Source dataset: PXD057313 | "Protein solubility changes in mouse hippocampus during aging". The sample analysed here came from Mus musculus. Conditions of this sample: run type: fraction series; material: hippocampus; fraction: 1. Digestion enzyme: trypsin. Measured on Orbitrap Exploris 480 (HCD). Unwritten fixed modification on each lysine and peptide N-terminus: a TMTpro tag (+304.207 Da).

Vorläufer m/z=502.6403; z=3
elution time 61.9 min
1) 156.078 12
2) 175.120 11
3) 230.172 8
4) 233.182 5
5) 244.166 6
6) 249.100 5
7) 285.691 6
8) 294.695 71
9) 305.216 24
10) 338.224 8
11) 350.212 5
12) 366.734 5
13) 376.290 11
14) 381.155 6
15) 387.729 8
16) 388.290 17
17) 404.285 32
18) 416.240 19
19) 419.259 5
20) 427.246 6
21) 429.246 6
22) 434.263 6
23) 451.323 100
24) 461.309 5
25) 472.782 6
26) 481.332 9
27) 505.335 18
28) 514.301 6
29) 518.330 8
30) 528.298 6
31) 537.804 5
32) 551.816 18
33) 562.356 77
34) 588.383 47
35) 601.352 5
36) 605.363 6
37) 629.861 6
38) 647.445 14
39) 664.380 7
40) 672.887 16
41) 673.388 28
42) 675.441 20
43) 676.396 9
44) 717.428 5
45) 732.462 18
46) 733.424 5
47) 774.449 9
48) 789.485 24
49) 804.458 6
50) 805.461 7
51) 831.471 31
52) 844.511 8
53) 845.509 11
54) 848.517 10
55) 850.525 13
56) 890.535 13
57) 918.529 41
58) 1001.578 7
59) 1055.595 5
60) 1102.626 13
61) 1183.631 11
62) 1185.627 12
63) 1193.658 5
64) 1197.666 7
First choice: VTGLGGEHK (prob. 0.99)
Modifications: only the fixed ones
Chemical formula: C54[13C]14H114N14[15N]4O19
Calculated mass: 1504.8859 Da
Precursor mass error: +8.8 ppm
Share of listed intensity explained: 68%
Backbone bonds with an ion: 8 of 8
Protein: Kinase suppressor of Ras 1 (Ksr1, Q61097)
Species: Mus musculus
Precursor neutral mass: 1504.899 Da
Residues whose order the peaks leave open: none
What each peak is:
  294.695 y2^2
  305.216 tag ion
  350.212 y3-H2O^2
  376.290 a1
  381.155 internal-GGEH
  387.729 y4^2
  404.285 b1
  416.240 y5^2
  451.323 y1
  472.782 y6^2
  505.335 b2
  528.298 b8^2
  551.816 y8^2
  562.356 b3
  588.383 y2
  647.445 a4
  675.441 b4
  717.428 y3
  732.462 b5
  774.449 y4
  789.485 b6
  831.471 y5
  890.535 a7
  918.529 b7
  1001.578 y7
  1055.595 b8
  1102.626 y8